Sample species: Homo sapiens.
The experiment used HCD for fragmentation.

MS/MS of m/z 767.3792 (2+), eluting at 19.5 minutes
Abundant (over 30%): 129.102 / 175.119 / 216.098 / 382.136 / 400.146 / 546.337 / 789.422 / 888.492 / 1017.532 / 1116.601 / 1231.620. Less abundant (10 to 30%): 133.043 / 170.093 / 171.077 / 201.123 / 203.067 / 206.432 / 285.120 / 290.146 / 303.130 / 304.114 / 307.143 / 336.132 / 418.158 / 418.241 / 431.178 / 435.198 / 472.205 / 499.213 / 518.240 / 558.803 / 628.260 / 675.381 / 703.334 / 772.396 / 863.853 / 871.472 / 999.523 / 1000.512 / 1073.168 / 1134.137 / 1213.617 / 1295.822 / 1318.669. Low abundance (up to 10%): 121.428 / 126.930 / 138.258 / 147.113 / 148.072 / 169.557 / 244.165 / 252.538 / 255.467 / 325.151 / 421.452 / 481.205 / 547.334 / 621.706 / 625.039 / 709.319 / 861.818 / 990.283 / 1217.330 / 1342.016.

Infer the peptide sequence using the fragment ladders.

The precursor ion at m/z 767.3792 carries charge 2+, so its neutral mass is 1532.744 Da.

y-ion series, C-terminus onward, starting at 19.018 (water plus a proton):
y1 175.119: +156.101 = R
y2 290.146: +115.027 = D
y3 418.241: +128.095 = K
y4 546.337: +128.096 = K
y5 675.381: +129.044 = E
y6 789.422: +114.041 = N
y7 888.492: +99.070 = V
y8 1017.532: +129.040 = E
y9 1116.601: +99.069 = V
y10 1231.620: +115.019 = D
y11 1318.669: +87.049 = S
MH+ - last y ion: 215.08 = possibly N + T, or Q + S (order not shown)

In the b series, reading runs from the N-terminus and begins at a proton (1.007):
b ion 216.098: +215.091 = possibly N + T, or Q + S (order not shown)
b ion 303.130: +87.032 = S
b ion 418.158: +115.028 = D

Reading, N- to C-terminus: [gap 215.091]SDVEVNEKKDR (unresolved stretches are given as masses).

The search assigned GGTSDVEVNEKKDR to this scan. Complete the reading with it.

GGT weighs 215.091, for the gap of 215.091.
The peptide's calculated mass is 1532.743 Da.

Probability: 99%
Ions assigned:
y1	175.119
y2	290.146
y3	418.241
y4	546.337
y5	675.381
y6	789.422
y7	888.492
y8	1017.532
y9	1116.601
y9 2+	558.803
y10	1231.620
y11	1318.669
b3	216.098
b4	303.130
b5	418.158
y6-NH3	772.396
y7-NH3	871.472
y8-H2O	999.523
y8-NH3	1000.512
y10-H2O	1213.617
b4-H2O	285.120
b5-H2O	400.146
b6-H2O	499.213
b7-H2O	628.260
int SD	203.067
int TSD	304.114
int SDVE	431.178
int EVNE	472.205